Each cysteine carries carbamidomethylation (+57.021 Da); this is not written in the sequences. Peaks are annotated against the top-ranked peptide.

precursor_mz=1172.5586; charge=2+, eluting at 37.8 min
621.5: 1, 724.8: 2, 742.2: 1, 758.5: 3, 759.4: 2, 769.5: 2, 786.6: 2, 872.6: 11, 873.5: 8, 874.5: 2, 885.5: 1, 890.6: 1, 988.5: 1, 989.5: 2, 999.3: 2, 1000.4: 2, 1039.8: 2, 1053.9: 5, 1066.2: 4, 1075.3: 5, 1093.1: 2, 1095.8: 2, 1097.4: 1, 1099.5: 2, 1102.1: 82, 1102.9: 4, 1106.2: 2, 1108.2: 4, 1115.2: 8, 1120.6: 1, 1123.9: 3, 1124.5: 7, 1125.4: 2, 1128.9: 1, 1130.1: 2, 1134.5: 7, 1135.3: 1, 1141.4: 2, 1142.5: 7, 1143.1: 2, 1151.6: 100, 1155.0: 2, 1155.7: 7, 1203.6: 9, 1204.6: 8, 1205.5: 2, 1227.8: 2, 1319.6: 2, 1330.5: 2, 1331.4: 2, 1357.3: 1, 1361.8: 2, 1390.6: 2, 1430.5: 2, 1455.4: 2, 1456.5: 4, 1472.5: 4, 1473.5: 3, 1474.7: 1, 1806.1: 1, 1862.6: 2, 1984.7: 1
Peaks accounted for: none made
Peptide call: unassigned

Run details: Sample: Mus musculus. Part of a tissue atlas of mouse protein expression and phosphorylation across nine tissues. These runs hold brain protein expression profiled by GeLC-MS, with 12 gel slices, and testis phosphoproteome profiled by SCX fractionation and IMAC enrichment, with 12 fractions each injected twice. The sample: run type: fraction series; material: testis; extract: phosphopeptides, SCX-IMAC enrichment; fraction: 6. Digested with trypsin. Recorded with CID fragmentation (instrument: LTQ Orbitrap). Expect fragment mass errors of up to 0.5 m/z.